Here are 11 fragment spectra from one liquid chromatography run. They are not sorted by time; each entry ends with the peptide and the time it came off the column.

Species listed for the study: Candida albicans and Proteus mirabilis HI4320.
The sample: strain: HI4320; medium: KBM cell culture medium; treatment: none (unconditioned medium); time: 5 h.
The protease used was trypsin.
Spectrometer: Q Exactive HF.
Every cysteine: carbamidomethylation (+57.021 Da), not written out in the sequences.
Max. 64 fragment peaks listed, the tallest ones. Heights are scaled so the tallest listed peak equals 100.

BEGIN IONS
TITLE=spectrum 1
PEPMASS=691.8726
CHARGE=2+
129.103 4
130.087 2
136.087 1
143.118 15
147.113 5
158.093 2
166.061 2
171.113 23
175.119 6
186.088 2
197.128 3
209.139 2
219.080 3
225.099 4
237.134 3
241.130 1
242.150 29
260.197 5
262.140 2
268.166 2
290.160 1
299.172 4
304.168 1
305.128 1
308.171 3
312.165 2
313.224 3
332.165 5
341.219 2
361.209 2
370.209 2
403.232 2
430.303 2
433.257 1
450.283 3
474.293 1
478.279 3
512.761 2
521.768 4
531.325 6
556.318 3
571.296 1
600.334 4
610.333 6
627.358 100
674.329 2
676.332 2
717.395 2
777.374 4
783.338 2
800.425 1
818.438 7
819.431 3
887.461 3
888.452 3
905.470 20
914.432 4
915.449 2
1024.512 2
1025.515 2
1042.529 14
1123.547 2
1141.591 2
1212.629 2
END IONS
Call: AVAVHSTADRDLK
Conf.: high
Fragment annotation:
| m/z | ion |
|---|---|
| 129.103 | y1-H2O |
| 130.087 | y1-NH3 |
| 143.118 | a2 |
| 147.113 | y1 |
| 171.113 | b2 |
| 209.139 | internal VH-CO |
| 225.099 | internal HS |
| 237.134 | internal VH |
| 242.150 | b3 |
| 260.197 | y2 |
| 308.171 | internal AVH |
| 313.224 | a4 |
| 341.219 | b4 |
| 450.283 | a5 |
| 478.279 | b5 |
| 512.761 | y9-H2O^2 |
| 521.768 | y9^2 |
| 531.325 | y4 |
| 571.296 | y10^2 |
| 717.395 | y6 |
| 800.425 | y7-H2O |
| 818.438 | y7 |
| 887.461 | y8-H2O |
| 905.470 | y8 |
| 1024.512 | y9-H2O |
| 1025.515 | y9-H2O+i |
| 1042.529 | y9 |
| 1123.547 | b11 |
| 1141.591 | y10 |
| 1212.629 | y11 |
RT: 18.5 min

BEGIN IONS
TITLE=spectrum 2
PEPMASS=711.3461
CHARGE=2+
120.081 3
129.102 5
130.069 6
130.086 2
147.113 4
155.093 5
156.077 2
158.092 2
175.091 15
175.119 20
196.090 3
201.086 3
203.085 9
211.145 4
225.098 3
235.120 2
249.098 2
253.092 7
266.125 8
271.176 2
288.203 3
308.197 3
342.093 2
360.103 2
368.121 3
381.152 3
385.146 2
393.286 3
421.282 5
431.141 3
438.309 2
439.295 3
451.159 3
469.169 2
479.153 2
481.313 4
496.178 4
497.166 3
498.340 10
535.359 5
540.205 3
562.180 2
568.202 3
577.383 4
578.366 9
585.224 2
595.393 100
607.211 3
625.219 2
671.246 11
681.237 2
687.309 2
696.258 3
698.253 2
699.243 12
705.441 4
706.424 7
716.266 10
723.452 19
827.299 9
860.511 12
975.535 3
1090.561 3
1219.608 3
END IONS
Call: MAEDDHQPPLIR
Conf.: high
Fragment annotation:
| m/z | ion |
|---|---|
| 158.092 | y1-NH3 |
| 175.091 | a2 |
| 175.119 | y1 |
| 201.086 | internal AE |
| 203.085 | b2 |
| 211.145 | internal PL |
| 225.098 | internal DH-CO |
| 253.092 | internal DH |
| 266.125 | internal HQ |
| 271.176 | y2-NH3 |
| 288.203 | y2 |
| 308.197 | internal PPL |
| 342.093 | internal EDD-H2O |
| 360.103 | internal EDD |
| 368.121 | internal DDH |
| 381.152 | internal DHQ |
| 421.282 | internal PPLI |
| 431.141 | internal AEDD |
| 481.313 | y4-NH3 |
| 496.178 | internal DDHQ |
| 497.166 | internal EDDH |
| 498.340 | y4 |
| 562.180 | b5 |
| 578.366 | y5-NH3 |
| 595.393 | y5 |
| 671.246 | a6 |
| 681.237 | b6-H2O |
| 699.243 | b6 |
| 706.424 | y6-NH3 |
| 723.452 | y6 |
| 827.299 | b7 |
| 860.511 | y7 |
| 975.535 | y8 |
| 1090.561 | y9 |
| 1219.608 | y10 |
RT: 32.4 min

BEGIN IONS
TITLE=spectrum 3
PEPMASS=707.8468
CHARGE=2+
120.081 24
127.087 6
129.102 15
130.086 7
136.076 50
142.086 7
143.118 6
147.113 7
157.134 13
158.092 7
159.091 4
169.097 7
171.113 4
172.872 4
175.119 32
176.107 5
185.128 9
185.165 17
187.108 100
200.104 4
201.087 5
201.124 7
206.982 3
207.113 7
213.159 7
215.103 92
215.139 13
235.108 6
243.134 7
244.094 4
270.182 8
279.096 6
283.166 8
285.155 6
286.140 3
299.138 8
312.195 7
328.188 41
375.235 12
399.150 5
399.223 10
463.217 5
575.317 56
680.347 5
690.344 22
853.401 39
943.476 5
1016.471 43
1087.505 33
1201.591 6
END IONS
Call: DVLAYYDAETVR
Conf.: high
Fragment annotation:
| m/z | ion |
|---|---|
| 136.076 | imm Y |
| 157.134 | internal LA-CO |
| 158.092 | y1-NH3 |
| 175.119 | y1 |
| 185.128 | internal LA |
| 185.165 | internal VL-CO |
| 187.108 | a2 |
| 201.087 | internal AE |
| 201.124 | internal TV |
| 207.113 | internal AY-CO |
| 213.159 | internal VL |
| 215.103 | b2 |
| 235.108 | internal AY |
| 279.096 | internal YD |
| 328.188 | b3 |
| 375.235 | y3 |
| 399.223 | b4 |
| 575.317 | y5 |
| 690.344 | y6 |
| 853.401 | y7 |
| 1016.471 | y8 |
| 1087.505 | y9 |
RT: 96.3 min

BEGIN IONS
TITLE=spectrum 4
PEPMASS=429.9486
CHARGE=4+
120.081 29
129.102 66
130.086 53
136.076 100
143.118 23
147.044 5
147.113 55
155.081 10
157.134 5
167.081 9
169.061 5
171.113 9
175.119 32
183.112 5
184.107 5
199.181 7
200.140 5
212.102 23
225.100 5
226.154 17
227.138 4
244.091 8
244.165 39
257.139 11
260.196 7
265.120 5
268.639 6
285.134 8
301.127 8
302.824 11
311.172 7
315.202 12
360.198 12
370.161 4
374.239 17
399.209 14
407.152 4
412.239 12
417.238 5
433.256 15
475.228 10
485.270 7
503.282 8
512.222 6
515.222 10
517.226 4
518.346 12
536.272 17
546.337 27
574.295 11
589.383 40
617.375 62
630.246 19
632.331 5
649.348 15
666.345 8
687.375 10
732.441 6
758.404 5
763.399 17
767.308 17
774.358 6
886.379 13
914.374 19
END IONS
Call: DNREDHFHYEGGIK
Conf.: high
Fragment annotation:
| m/z | ion |
|---|---|
| 120.081 | imm F |
| 129.102 | y1-H2O |
| 130.086 | y1-NH3 |
| 136.076 | imm Y |
| 147.113 | y1 |
| 244.091 | internal EGG |
| 260.196 | y2 |
| 374.239 | y4 |
| 485.270 | y5-H2O |
| 503.282 | y5 |
| 515.222 | b4 |
| 630.246 | b5 |
| 666.345 | y6 |
| 767.308 | b6 |
| 886.379 | a7 |
| 914.374 | b7 |
Likely co-fragmented peptide: VALVDGQR (2+, m/z 429.25): b2 171.113, y1 175.119, y3 360.198, y4 475.228, y5 574.295, y6 687.375
RT: 23.0 min

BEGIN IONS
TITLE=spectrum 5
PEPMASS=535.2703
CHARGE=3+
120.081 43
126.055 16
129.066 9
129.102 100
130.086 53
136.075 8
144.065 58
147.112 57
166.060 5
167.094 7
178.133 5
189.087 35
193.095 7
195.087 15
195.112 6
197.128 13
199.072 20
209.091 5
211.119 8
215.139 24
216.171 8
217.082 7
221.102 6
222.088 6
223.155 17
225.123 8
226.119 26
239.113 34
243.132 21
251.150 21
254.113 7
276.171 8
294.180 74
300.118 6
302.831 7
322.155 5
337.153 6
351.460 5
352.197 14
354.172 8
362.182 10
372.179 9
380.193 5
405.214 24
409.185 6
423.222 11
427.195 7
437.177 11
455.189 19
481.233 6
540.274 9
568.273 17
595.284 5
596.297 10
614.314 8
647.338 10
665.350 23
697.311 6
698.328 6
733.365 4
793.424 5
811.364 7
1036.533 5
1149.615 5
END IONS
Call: DTTHLENKELEFK
Conf.: high
Fragment annotation:
| m/z | ion |
|---|---|
| 120.081 | imm F |
| 129.102 | y1-H2O |
| 130.086 | y1-NH3 |
| 147.112 | y1 |
| 189.087 | a2 |
| 199.072 | b2-H2O |
| 211.119 | internal TH-CO |
| 215.139 | internal LE-CO |
| 217.082 | b2 |
| 221.102 | internal TH-H2O |
| 223.155 | internal HL-CO |
| 225.123 | internal LE-H2O |
| 239.113 | internal TH |
| 243.132 | internal LE |
| 251.150 | internal HL |
| 276.171 | y2-H2O |
| 294.180 | y2 |
| 300.118 | b3-H2O |
| 352.197 | internal THL |
| 362.182 | internal HLE-H2O |
| 372.179 | internal ELE |
| 380.193 | internal HLE |
| 405.214 | y3-H2O |
| 423.222 | y3 |
| 427.195 | a4 |
| 437.177 | b4-H2O |
| 455.189 | b4 |
| 540.274 | a5 |
| 568.273 | b5 |
| 647.338 | y5-H2O |
| 665.350 | y5 |
| 697.311 | b6 |
| 811.364 | b7 |
| 1036.533 | y8 |
| 1149.615 | y9 |
RT: 33.5 min

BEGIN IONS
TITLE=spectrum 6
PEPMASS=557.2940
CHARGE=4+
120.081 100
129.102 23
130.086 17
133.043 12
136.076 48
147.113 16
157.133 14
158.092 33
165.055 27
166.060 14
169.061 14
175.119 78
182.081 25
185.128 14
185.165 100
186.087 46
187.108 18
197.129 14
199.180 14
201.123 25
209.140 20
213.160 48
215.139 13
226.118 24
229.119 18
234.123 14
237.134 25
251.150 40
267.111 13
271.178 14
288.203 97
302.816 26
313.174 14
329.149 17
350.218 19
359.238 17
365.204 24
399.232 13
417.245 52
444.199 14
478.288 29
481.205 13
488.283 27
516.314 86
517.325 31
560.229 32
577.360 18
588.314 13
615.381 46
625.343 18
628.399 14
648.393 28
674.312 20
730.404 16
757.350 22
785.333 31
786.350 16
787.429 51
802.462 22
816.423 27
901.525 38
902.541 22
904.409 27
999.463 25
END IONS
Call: RHAIVAITEHVCDVHELAR
Conf.: high
Fragment annotation:
| m/z | ion |
|---|---|
| 133.043 | imm C(cam) |
| 158.092 | y1-NH3 |
| 175.119 | y1 |
| 313.174 | y5^2 |
| 359.238 | y3 |
| 365.204 | b3 |
| 478.288 | b4 |
| 488.283 | y4 |
| 577.360 | b5 |
| 625.343 | y5 |
| 648.393 | b6 |
| 674.312 | y11-NH3^2 |
| 999.463 | y8 |
Likely co-fragmented peptide: LHVHDENNECGMGDVVEIR (4+, m/z 556.50): b2 251.150, y2 288.203, b3 350.218, y3 417.245, y4 516.314, y5 615.381, y6 730.404, y7 787.429
RT: 56.9 min

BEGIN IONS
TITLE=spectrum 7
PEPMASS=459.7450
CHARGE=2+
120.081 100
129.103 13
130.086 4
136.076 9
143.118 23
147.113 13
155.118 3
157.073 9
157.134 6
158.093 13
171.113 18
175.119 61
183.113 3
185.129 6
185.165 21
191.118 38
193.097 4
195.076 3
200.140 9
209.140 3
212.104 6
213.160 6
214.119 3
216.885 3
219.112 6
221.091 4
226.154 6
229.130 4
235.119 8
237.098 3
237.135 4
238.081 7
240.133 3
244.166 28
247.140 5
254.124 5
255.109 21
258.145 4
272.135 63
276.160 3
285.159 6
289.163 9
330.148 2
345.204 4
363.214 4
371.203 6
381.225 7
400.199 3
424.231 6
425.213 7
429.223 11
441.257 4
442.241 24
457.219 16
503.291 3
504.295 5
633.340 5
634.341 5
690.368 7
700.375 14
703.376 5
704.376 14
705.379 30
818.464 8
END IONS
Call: AFGYVHPK
Conf.: high
Fragment annotation:
| m/z | ion |
|---|---|
| 120.081 | imm F |
| 129.103 | y1-H2O |
| 130.086 | y1-NH3 |
| 136.076 | imm Y |
| 147.113 | y1 |
| 191.118 | a2 |
| 219.112 | b2 |
| 226.154 | y2-H2O |
| 244.166 | y2 |
| 363.214 | y3-H2O |
| 381.225 | y3 |
| 400.199 | internal YVH |
| 424.231 | y7^2 |
| 457.219 | internal GYVH |
| 700.375 | y6 |
RT: 22.2 min

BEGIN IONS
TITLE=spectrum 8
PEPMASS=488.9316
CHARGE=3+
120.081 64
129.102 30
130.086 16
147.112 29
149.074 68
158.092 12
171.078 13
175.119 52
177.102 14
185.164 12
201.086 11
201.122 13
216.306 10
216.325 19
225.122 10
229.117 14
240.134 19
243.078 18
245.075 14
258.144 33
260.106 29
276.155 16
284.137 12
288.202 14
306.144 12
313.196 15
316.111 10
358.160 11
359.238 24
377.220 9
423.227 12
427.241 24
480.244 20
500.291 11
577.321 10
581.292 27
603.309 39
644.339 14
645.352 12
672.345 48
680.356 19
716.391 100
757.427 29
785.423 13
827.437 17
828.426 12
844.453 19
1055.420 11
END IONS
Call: RGVNTSGLVTGFEK
Conf.: high
Fragment annotation:
| m/z | ion |
|---|---|
| 120.081 | imm F |
| 129.102 | y1-H2O |
| 130.086 | y1-NH3 |
| 147.112 | y1 |
| 258.144 | y2-H2O |
| 276.155 | y2 |
| 306.144 | internal TGF |
| 313.196 | b3 |
| 423.227 | y3 |
| 427.241 | b4 |
| 480.244 | y4 |
| 581.292 | y5 |
| 672.345 | b7 |
| 680.356 | y6 |
| 757.427 | a8 |
| 785.423 | b8 |
Likely co-fragmented peptide: MQLDEALR (2+, m/z 488.25): y1 175.119, b2 260.106, y2 288.202, y3 359.238, y5 603.309, y6 716.391, y7 844.453
RT: 49.0 min

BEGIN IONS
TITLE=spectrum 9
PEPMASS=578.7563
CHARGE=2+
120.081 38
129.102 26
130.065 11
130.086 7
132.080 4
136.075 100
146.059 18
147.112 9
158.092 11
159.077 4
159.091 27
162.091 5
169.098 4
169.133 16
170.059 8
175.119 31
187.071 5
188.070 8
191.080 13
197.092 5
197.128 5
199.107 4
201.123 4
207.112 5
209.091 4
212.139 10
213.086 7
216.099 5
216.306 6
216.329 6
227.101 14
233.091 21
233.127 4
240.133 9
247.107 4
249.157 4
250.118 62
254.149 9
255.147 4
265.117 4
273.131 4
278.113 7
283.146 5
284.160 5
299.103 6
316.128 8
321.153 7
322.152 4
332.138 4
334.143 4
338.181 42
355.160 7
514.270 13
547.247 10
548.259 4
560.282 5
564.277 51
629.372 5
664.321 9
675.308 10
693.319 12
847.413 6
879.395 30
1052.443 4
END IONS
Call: NYWEPEYR
Conf.: high
Fragment annotation:
| m/z | ion |
|---|---|
| 136.075 | imm Y |
| 158.092 | y1-NH3 |
| 159.091 | imm W |
| 175.119 | y1 |
| 199.107 | internal EP-CO |
| 209.091 | internal EP-H2O |
| 227.101 | internal EP |
| 250.118 | a2 |
| 278.113 | b2 |
| 316.128 | internal WE |
| 321.153 | y2-NH3 |
| 338.181 | y2 |
| 547.247 | y4-NH3 |
| 564.277 | y4 |
| 675.308 | y5-H2O |
| 693.319 | y5 |
| 879.395 | y6 |
RT: 56.1 min

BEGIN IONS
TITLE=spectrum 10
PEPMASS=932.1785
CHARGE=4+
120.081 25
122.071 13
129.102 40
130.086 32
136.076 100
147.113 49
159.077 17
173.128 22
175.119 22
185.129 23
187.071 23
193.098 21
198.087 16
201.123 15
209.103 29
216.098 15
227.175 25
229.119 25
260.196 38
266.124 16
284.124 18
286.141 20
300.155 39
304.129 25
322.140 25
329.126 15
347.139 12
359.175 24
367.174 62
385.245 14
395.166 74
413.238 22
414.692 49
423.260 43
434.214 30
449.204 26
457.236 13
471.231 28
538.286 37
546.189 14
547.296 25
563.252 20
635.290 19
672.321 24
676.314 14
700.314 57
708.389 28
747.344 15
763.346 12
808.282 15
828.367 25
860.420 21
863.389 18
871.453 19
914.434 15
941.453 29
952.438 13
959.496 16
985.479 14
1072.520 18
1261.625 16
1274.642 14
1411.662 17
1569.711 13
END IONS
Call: GEAHPAHQLMNTMGYTVGNFGNHEFNYGLDYLK
Conf.: high
Fragment annotation:
| m/z | ion |
|---|---|
| 120.081 | imm F |
| 129.102 | y1-H2O |
| 130.086 | y1-NH3 |
| 136.076 | imm Y |
| 147.113 | y1 |
| 159.077 | a2 |
| 173.128 | internal TV-CO |
| 187.071 | b2 |
| 198.087 | b4^2 |
| 201.123 | internal TV |
| 209.103 | internal AH |
| 216.098 | internal NT |
| 229.119 | internal LD |
| 260.196 | y2 |
| 266.124 | internal HQ |
| 286.141 | internal GLD |
| 304.129 | internal GYT-H2O |
| 322.140 | internal GYT |
| 329.126 | internal MNT-H2O |
| 347.139 | internal MNT |
| 359.175 | internal LMN |
| 367.174 | a4 |
| 395.166 | b4 |
| 414.692 | b8^2 |
| 423.260 | y3 |
| 434.214 | internal PAHQ |
| 449.204 | internal YGLD |
| 471.231 | b9^2 |
| 538.286 | y4 |
| 547.296 | internal PAHQL |
| 563.252 | b6 |
| 635.290 | b12-H2O^2 |
| 672.321 | a7 |
| 700.314 | b7 |
| 708.389 | y6 |
| 828.367 | b8 |
| 871.453 | y7 |
| 941.453 | b9 |
| 952.438 | b26^3 |
| 985.479 | y8 |
| 1072.520 | b10 |
| 1261.625 | y10 |
| 1569.711 | y13 |
RT: 145.0 min

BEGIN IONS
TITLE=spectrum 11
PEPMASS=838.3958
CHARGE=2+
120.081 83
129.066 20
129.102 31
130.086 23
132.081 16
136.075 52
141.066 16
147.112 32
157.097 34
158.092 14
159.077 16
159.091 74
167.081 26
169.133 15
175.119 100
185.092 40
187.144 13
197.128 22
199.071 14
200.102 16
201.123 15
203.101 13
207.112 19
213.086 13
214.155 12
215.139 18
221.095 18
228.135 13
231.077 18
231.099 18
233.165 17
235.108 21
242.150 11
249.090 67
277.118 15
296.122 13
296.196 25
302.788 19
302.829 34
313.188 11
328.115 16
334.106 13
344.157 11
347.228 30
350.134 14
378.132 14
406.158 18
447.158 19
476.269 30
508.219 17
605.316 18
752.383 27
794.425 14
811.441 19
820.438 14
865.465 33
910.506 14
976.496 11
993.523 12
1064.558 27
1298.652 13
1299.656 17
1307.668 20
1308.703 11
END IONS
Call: M[Oxidation]TESFAQLFEESLK
Conf.: high
Fragment annotation:
| m/z | ion |
|---|---|
| 120.081 | imm F |
| 129.102 | y1-H2O |
| 130.086 | y1-NH3 |
| 147.112 | y1 |
| 185.092 | b2-CH4SO |
| 221.095 | a2 |
| 231.077 | b2-H2O |
| 249.090 | b2 |
| 313.188 | internal AQL |
| 347.228 | y3 |
| 350.134 | a3 |
| 378.132 | b3 |
| 406.158 | internal FEE |
| 447.158 | b4-H2O |
| 476.269 | y4 |
| 605.316 | y5 |
| 752.383 | y6 |
| 865.465 | y7 |
| 976.496 | y8-NH3 |
| 993.523 | y8 |
| 1064.558 | y9 |
| 1298.652 | y11 |
| 1299.656 | y11+i |
RT: 156.3 min